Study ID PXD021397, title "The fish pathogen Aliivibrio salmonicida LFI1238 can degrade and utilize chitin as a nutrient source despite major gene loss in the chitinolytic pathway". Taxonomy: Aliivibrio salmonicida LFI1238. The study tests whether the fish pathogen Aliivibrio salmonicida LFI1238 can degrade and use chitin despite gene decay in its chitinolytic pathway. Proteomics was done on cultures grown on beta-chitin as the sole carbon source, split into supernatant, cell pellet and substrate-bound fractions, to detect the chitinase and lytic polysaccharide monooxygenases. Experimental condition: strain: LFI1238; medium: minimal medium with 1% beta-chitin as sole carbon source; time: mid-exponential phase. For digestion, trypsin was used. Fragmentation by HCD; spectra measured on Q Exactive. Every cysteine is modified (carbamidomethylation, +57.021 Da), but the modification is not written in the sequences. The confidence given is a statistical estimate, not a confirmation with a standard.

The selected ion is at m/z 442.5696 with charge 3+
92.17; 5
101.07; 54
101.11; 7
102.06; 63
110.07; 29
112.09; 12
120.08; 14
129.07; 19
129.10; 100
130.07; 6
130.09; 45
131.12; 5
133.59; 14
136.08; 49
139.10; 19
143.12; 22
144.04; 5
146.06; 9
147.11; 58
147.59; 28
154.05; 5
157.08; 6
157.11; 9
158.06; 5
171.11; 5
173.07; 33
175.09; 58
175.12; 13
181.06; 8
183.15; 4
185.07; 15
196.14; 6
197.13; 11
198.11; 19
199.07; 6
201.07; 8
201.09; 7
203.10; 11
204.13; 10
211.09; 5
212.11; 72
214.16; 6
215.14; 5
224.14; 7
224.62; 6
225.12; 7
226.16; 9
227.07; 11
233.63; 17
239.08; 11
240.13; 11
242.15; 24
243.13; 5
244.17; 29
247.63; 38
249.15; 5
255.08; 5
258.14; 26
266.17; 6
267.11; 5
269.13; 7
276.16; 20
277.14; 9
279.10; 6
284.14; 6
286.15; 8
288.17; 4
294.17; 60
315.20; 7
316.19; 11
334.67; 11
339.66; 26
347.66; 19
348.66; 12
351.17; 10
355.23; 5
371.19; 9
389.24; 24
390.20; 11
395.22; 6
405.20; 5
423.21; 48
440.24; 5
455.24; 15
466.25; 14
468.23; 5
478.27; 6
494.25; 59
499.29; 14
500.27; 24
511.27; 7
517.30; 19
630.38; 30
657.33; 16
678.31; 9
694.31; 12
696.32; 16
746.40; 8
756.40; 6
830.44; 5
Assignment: RHEAW(ox)IQLEK - high
Modified residues: oxidation on W5
Calculated monoisotopic mass: 1324.6888 Da
Precursor mass error: -1.4 ppm
Residues the ladder does not order: R1-H2
Explained peaks: Q immonium at 101.07 | K immonium at 101.11 | E immonium at 102.06 | H immonium at 110.07 | R-17 immonium at 112.09 | y1-18 at 129.10 | y1-17 at 130.09 | y1 at 147.11 | b2^2 at 147.59 | EA internal at 201.09 | b3-18^2 at 203.10 | b3^2 at 212.11 | IQ-28 internal at 214.16 | LE-28 internal at 215.14 | LE-18 internal at 225.12 | IQ internal at 242.15 | LE internal at 243.13 | b4^2 at 247.63 | y2-18 at 258.14 | a2 at 266.17 | HE internal at 267.11 | y2 at 276.16 | b2-17 at 277.14 | b2 at 294.17 | b5-18^2 at 339.66 | b5^2 at 348.66 | IQL internal at 355.23 | QLE internal at 371.19 | y3 at 389.24 | a3 at 395.22 | b6^2 at 405.20 | b3 at 423.21 | a4 at 466.25 | b4 at 494.25 | y4-18 at 499.29 | y4-17 at 500.27 | y4 at 517.30 | y5 at 630.38 | b5-18 at 678.31 | b5 at 696.32